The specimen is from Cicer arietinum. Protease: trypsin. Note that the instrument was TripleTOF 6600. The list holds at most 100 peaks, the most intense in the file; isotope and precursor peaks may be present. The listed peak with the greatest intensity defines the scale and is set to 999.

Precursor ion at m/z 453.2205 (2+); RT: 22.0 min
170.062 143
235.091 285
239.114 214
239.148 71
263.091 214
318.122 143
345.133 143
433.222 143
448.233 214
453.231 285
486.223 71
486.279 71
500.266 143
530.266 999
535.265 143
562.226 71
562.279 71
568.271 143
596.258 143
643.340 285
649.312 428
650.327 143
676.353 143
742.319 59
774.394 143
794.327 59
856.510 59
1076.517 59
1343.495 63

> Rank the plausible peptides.
MMLPGSNR
ID confidence: 0.98

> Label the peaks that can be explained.
* 530.266 = y_5
* 235.091 = a_2
* 643.340 = y_6
* 263.091 = b_2
* 433.222 = y_4
* 774.394 = y_7

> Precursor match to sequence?
That is an error of +0.6 ppm, since the calculated m/z is 453.2202.